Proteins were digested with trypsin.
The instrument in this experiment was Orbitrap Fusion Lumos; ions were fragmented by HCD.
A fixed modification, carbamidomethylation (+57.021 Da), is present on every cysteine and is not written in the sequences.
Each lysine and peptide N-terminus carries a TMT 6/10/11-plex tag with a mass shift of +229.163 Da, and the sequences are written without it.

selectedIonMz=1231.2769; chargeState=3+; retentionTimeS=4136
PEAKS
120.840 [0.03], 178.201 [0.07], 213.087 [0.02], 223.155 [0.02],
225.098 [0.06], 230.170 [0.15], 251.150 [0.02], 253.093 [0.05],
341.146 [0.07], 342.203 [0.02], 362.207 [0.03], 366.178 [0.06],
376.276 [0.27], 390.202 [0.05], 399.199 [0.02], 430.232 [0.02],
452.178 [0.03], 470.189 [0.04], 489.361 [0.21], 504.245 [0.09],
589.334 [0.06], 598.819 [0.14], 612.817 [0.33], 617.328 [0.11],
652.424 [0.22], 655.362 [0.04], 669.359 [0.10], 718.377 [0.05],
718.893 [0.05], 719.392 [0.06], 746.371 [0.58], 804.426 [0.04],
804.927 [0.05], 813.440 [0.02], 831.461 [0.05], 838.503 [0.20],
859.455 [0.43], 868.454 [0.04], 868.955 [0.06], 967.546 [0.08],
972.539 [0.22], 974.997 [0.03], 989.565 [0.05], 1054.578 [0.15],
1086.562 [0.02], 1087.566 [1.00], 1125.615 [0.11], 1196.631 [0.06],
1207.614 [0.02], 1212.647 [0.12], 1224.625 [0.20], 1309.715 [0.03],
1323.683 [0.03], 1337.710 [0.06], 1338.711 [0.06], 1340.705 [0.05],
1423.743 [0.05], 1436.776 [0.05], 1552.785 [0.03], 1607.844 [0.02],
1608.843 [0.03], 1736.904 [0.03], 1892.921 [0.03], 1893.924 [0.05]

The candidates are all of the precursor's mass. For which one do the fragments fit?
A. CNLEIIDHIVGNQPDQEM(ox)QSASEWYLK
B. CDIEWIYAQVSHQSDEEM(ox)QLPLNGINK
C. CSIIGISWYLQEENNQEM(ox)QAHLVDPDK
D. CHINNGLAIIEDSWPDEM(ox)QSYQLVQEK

A, which is CNLEIIDHIVGNQPDQEM(ox)QSASEWYLK. Matched b and y ions stand at 25 for A, 2 for B, 2 for C and 2 for D.

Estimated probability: 99%
Fragment ions: 213.087 = internal PD, 223.155 = internal HI-CO, 225.098 = internal DH-CO, 230.170 = cleaved tag, 251.150 = internal HI, 253.093 = internal DH, 341.146 = internal QPD, 342.203 = internal IID, 362.207 = a1, 366.178 = internal IDH, 376.276 = y1, 390.202 = b1, 399.199 = internal VGNQ, 470.189 = internal PDQE, 489.361 = y2, 504.245 = b2, 589.334 = a3, 612.817 = b8++, 617.328 = b3, 652.424 = y3, 669.359 = b9++, 718.377 = a4, 718.893 = b10++, 719.392 = b10++ 13C, 746.371 = b4, 804.426 = b12++, 804.927 = b12++ 13C, 831.461 = a5, 838.503 = y4, 859.455 = b5, 868.454 = b13++, 868.955 = b13++ 13C, 967.546 = y5, 972.539 = b6, 1054.578 = y6, 1087.566 = b7, 1125.615 = y7, 1196.631 = a8, 1212.647 = y8, 1224.625 = b8, 1309.715 = a9, 1323.683 = y9-NH3, 1337.710 = b9, 1338.711 = b9 13C, 1340.705 = y9, 1423.743 = y10-CH4SO, 1436.776 = b10, 1552.785 = y11-CH4SO, 1607.844 = b12, 1608.843 = b12 13C, 1892.921 = y14-CH4SO, 1893.924 = y14-CH4SO 13C